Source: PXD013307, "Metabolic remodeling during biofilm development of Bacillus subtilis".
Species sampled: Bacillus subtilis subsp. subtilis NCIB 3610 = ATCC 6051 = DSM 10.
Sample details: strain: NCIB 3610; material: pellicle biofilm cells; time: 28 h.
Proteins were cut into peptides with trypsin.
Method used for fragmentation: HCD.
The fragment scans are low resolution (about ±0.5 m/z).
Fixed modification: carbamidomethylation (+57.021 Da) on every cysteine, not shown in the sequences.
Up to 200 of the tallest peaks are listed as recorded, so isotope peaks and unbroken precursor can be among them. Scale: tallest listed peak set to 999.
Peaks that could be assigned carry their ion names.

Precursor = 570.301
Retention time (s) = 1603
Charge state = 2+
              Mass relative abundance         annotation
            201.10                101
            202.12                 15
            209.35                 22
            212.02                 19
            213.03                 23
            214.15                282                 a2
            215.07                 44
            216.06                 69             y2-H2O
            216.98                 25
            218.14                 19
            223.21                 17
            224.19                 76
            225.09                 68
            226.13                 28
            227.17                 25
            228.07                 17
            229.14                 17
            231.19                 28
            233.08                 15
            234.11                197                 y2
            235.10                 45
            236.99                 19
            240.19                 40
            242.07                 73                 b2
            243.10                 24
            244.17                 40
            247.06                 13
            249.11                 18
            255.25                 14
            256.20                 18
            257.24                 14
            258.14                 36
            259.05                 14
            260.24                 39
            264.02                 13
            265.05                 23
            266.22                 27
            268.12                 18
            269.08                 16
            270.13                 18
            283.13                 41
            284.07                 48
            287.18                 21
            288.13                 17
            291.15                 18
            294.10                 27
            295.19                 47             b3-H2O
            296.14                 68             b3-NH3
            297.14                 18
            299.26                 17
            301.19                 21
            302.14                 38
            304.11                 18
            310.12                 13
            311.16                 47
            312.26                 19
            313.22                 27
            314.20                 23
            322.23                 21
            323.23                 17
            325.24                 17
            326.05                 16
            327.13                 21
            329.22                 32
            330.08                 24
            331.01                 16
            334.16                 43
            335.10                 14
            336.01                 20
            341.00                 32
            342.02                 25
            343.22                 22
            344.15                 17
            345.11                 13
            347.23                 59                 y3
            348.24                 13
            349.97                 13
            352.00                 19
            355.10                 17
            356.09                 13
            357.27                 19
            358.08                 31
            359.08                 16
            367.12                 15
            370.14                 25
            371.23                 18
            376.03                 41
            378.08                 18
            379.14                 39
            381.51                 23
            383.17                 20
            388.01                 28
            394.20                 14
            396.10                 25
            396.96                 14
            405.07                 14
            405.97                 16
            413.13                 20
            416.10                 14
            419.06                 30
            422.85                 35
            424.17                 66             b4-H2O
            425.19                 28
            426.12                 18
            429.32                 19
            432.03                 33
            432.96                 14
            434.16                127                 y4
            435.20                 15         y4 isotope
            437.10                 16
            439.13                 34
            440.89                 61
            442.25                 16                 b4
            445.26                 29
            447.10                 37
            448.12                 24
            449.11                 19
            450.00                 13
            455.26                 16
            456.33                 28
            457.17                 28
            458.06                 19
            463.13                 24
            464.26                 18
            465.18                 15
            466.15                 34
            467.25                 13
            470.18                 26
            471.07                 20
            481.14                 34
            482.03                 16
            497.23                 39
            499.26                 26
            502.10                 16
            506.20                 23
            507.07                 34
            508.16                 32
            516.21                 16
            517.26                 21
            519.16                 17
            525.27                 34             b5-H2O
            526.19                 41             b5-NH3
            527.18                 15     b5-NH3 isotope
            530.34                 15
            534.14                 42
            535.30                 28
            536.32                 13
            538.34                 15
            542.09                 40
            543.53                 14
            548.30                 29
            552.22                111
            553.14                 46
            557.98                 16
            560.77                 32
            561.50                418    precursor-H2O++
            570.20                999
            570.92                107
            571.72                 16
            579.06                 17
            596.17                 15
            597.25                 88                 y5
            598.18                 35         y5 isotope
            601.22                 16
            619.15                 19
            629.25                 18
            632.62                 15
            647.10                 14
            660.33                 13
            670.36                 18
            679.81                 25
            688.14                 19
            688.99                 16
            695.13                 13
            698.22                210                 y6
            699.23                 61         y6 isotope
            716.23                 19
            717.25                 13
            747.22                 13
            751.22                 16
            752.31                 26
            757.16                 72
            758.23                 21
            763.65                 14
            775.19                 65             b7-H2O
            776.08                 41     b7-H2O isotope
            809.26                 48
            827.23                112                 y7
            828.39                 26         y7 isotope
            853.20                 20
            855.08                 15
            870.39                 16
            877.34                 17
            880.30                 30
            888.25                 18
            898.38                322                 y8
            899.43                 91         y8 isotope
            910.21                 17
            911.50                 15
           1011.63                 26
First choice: QIAETYSISK
Reliability: firm, 99%
Formula: C50H82N12O18
Bond coverage: 7 of 9
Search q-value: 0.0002
Source protein: HTH-type transcriptional regulator NsrR (nsrR, O07573)
Protein positions: 30-39
Measured neutral mass: 1138.587 Da